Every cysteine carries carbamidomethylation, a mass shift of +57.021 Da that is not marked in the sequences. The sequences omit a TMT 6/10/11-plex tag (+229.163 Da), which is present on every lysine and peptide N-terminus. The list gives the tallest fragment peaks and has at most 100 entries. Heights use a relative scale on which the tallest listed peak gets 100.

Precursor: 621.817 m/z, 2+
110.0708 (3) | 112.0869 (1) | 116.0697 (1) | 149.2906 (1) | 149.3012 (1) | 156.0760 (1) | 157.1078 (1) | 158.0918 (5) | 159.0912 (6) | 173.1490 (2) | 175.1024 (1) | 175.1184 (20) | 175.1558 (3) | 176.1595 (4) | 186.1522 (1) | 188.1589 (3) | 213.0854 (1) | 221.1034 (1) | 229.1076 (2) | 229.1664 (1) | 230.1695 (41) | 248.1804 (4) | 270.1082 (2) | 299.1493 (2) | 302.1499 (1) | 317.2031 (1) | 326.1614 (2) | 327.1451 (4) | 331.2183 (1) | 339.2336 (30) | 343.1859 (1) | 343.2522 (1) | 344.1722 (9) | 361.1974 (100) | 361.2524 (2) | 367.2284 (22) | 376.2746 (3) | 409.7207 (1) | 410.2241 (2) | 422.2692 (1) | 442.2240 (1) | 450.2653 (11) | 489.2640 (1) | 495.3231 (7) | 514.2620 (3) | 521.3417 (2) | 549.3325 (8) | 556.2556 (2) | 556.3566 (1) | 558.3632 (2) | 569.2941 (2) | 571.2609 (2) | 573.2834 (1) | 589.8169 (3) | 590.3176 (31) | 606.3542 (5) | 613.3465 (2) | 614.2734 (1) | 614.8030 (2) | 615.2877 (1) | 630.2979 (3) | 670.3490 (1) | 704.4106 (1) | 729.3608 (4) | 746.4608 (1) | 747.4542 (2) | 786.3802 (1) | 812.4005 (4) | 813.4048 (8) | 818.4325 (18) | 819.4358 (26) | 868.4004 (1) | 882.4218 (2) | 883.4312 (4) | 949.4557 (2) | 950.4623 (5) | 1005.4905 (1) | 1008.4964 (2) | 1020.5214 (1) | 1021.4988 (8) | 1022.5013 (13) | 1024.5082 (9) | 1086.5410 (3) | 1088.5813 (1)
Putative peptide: HM[+15.9949]VGPDWR 99%
Mods: oxidation on M2
Share of listed intensity explained: 61%
Backbone bonds with an ion: 6 of 7
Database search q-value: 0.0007
Stretches of unproven order: P5-D6
Peak identities:
110.07 → imm(H)
112.09 → imm(R-NH3)
157.11 → y(1)-H2O
158.09 → y(1)-NH3
159.09 → imm(W)
175.12 → y(1)
213.09 → int. PD
230.17 → whole tag
270.11 → int. GPD
339.23 → a(1)
343.19 → y(2)-H2O
344.17 → y(2)-NH3
361.20 → y(2)
367.23 → b(1)
450.27 → b(2)-CH4SO
514.26 → b(2)
549.33 → b(3)-CH4SO
556.26 → y(4)-NH3
589.82 → precursor-CH4SO++
606.35 → b(4)-CH4SO
630.30 → y(5)
670.35 → b(4)
729.36 → y(6)
812.40 → y(7)-CH4SO
818.43 → b(6)-CH4SO
882.42 → b(6)

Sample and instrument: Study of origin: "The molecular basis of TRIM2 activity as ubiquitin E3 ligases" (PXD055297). Species in the dataset: Homo sapiens and Mus musculus. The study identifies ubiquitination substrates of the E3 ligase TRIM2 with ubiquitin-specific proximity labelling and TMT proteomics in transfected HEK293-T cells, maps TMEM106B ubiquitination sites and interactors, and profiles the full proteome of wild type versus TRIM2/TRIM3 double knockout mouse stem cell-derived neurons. The sample: method: TMT isobaric labelling, high pH reversed-phase fractionation, nanoLC-MS/MS DDA; fraction: fraction 11. The peptides come from proteins digested with trypsin. Fragmentation: HCD.